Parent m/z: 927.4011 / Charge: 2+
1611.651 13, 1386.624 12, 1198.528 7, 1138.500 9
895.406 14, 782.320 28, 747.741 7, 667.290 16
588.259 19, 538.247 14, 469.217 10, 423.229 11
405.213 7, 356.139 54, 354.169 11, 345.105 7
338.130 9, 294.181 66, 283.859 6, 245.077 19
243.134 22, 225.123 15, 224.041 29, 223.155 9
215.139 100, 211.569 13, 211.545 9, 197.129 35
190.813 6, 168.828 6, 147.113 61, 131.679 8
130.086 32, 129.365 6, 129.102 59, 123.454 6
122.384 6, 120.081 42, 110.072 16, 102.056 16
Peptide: EIEDNDDKIDEDEFK - 99%
Calculated monoisotopic mass: 1852.7850 Da
Matched intensity: 66%
Backbone bonds with an ion: 8 of 14
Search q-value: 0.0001
From protein: Uncharacterized metallophosphoesterase-like protein YydB (yydB, Q45600)
Position in protein: 324-338
Species: Bacillus subtilis
Measured neutral mass: 1852.788 Da
Stretches of unproven order: E1-I2, E3-K8
Peaks accounted for:
  147.113 y1 +K
  294.181 y2 +F
  423.229 y3 +E
  538.247 y4 +D
  667.290 y5 +E
  782.320 y6 +D
  895.406 y7 +I
  1611.651 y13
  243.134 b2 +EI
  129.102 y1-H2O
  130.086 y1-NH3
  405.213 y3-H2O
  225.123 b2-H2O
  354.169 b3-H2O
  102.056 a1
  215.139 a2
  245.077 int ED
  345.105 int DND
  120.081 Imm-F

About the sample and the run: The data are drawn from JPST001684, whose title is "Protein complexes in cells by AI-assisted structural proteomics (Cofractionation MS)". The sample was prepared from Bacillus subtilis subsp. subtilis str. 168. Sample details: strain: 168. Protease for the digest: trypsin. The experiment used Q Exactive as its mass spectrometer.